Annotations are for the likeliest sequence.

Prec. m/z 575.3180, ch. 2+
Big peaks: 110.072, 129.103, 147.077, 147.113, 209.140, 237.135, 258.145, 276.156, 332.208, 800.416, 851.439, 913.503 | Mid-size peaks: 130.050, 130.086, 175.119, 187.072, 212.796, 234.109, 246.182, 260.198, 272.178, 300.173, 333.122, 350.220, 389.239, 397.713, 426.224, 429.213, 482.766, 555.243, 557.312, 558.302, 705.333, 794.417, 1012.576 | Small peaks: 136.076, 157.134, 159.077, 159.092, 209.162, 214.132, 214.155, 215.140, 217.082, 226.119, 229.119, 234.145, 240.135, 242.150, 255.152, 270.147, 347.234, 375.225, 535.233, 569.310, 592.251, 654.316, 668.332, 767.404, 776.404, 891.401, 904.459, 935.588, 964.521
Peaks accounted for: [(147.113, "y1"), (246.182, "y2"), (375.225, "y3"), (800.416, "y7"), (913.503, "y8"), (1012.576, "y9"), (237.135, "b2"), (350.220, "b3"), (904.459, "b8"), (129.103, "y1-H2O"), (130.086, "y1-NH3"), (332.208, "b3-H2O"), (209.140, "a2"), (555.243, "int. PAEQE"), (654.316, "int. PAEQEV"), (110.072, "immonium H")]
Likeliest peptide: HVLPAEQEVK
ID confidence: 0.99
Could also be: nothing close
PTMs: none; Calculated mass: 1148.6190 Da; Bond coverage: 6 of 9; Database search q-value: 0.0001; Taxon: Danio rerio; Measured neutral mass: 1148.621 Da

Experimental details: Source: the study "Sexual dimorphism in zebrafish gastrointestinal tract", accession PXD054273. Organism: Danio rerio. Conditions of this sample: material: gastrointestinal tract. The proteins underwent trypsin digestion. Acquisition: HCD on Q Exactive HF.